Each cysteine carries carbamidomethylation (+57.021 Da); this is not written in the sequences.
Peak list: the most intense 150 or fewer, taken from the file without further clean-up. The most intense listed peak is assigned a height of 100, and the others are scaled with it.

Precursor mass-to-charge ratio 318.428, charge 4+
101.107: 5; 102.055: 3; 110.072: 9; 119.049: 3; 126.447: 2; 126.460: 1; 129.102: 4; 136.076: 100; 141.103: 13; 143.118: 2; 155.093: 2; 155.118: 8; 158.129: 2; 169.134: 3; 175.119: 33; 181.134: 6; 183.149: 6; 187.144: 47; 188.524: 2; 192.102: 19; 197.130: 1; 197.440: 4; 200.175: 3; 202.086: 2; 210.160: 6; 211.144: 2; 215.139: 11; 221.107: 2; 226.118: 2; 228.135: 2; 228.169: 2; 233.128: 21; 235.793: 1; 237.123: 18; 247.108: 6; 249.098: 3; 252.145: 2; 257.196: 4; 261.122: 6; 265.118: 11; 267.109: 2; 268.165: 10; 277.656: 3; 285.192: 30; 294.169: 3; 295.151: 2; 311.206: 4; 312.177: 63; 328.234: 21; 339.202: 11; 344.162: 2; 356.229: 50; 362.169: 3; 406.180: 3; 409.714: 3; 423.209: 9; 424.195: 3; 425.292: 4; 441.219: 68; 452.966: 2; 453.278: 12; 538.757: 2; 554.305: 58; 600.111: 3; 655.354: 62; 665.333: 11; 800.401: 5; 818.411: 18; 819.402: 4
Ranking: {"KVGAPYTLEHR": "99%"}
Formula: C57H91N17O16; Calculated mass: 1269.6830 Da; Explained intensity: 87%; Bond coverage: 9 of 10; Source protein: Inorganic pyrophosphatase (SMACR_00229, A0A8S9A903); Protein's organism: Sordaria macrospora; Observed mass: 1269.683 Da; Order not shown by the fragments: K1-V2
Marked peaks:
101.107  a1
102.055  Imm-E
110.072  Imm-H
136.076  Imm-Y
175.119  y1
187.144  internal-TL-CO
197.130  internal-TL-H2O
200.175  a2
210.160  b2-H2O
211.144  b2-NH3
215.139  internal-TL
226.118  internal-GAP
228.135  internal-VGA
228.169  b2
233.128  internal-PY-CO
237.123  internal-YT-CO
247.108  internal-YT-H2O
249.098  internal-EH-H2O
257.196  a3
261.122  internal-PY
265.118  internal-YT
267.109  internal-EH
268.165  b3-NH3
277.656  y4^2+
285.192  b3
294.169  y2-H2O
295.151  y2-NH3
312.177  y2
328.234  a4
339.202  b4-NH3
344.162  internal-PYT-H2O
356.229  b4
362.169  internal-PYT
409.714  y6^2+
423.209  y3-H2O
424.195  y3-NH3
441.219  y3
453.278  b5
554.305  y4
655.354  y5
800.401  y6-H2O
818.411  y6

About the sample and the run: The origin of the sample is Sordaria macrospora. Protein cleavage by trypsin.